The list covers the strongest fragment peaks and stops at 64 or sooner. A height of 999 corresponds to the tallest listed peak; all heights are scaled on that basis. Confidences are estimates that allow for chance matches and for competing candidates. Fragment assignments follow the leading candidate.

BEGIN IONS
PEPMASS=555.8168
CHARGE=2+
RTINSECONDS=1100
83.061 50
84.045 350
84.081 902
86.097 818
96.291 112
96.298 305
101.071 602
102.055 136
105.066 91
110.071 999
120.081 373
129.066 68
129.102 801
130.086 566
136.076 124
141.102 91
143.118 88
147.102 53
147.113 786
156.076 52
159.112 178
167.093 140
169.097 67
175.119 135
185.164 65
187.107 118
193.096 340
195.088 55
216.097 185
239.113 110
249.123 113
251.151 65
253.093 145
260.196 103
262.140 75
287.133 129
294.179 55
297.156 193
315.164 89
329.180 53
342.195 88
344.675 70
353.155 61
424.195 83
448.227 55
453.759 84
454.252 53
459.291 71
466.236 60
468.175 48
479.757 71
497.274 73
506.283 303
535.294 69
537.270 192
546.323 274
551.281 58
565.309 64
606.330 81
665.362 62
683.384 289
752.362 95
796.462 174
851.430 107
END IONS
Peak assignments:
  147.113 y1 +K
  260.196 y2 +I
  459.291 y4 +QA
  546.323 y5 +S
  683.384 y6 +H
  342.195 y6++
  796.462 y7 +L
  506.283 y9++ +SQ
  187.107 b2 +VS
  315.164 b3 +Q
  565.309 b5 +LH
  851.430 b8 +SQA
  129.102 y1-H2O
  130.086 y1-NH3
  665.362 y6-H2O
  453.759 y8-H2O++
  454.252 y8-NH3++
  497.274 y9-H2O++
  169.097 b2-H2O
  297.156 b3-H2O
  159.112 a2
  216.097 internal SQ
  251.151 internal LH
  287.133 internal SQA
  329.180 internal SQL
  353.155 internal HSQ
  424.195 internal HSQA
  84.045 immonium Q-NH3
  84.081 immonium K-NH3
  86.097 immonium L/I
  101.071 immonium Q
  110.071 immonium H
Proposed peptides:
  VSQLHSQAIK [99%]
Chemical formula: C48H83N15O15
Theoretical neutral mass: 1109.6193 Da
Precursor error: -0.2 ppm
Explained intensity: 71%
Bond coverage: 8 of 9
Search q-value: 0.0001
Measured neutral mass: 1109.619 Da
Stretches of unproven order: Q7-A8

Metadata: Sample organism: Escherichia coli. The enzyme used for digestion was trypsin. MS2 spectra: HCD, acquired on Q Exactive.